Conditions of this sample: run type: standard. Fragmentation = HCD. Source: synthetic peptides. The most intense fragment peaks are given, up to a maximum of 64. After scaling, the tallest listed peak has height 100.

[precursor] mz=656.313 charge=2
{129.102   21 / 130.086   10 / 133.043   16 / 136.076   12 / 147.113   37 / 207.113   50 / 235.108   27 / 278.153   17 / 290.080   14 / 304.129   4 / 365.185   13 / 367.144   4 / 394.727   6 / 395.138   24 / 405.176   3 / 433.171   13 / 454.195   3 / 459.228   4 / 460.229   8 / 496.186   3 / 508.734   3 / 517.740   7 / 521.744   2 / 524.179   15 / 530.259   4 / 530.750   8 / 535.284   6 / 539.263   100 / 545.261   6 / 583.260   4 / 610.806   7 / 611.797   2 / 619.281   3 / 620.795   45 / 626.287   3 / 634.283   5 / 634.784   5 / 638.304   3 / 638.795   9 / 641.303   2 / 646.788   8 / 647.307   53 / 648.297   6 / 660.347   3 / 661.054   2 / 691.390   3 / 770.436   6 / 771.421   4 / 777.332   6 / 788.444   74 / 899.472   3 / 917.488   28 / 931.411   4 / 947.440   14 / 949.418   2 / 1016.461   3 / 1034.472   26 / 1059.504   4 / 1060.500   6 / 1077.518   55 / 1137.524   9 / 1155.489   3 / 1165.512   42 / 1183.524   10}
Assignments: 147.11 -> y1 | 278.15 -> y2 | 365.19 -> y3 | 691.39 -> y6 | 788.44 -> y7 | 394.73 -> y7^2 | 917.49 -> y8 | 1077.52 -> y9 | 539.26 -> y9^2 | 620.80 -> y10^2 | 235.11 -> b2 | 395.14 -> b3 | 524.18 -> b4 | 777.33 -> b6 | 947.44 -> b8 | 1034.47 -> b9 | 517.74 -> b9^2 | 1165.51 -> b10 | 583.26 -> b10^2 | 129.10 -> y1-18 | 130.09 -> y1-17 | 770.44 -> y7-18 | 771.42 -> y7-17 | 899.47 -> y8-18 | 1059.50 -> y9-18 | 1060.50 -> y9-17 | 530.26 -> y9-18^2 | 530.75 -> y9-17^2 | 1016.46 -> b9-18 | 508.73 -> b9-18^2 | 207.11 -> a2 | 367.14 -> a3 | 496.19 -> a4 | 1137.52 -> a10 | 647.31 -> p-18^2 | 290.08 -> internal C(cam)E | 133.04 -> Imm-C(cam) | 136.08 -> Imm-Y
Top candidate: AYC(cam)EPRGLSMK (very strong)
Mods: carbamidomethylation on C3
Calculated mass: 1310.6111 Da
Intensity explained: 86%
Bond coverage: 9 of 10
Measured neutral mass: 1310.611 Da
Order not fixed by the main ion series: G7-L8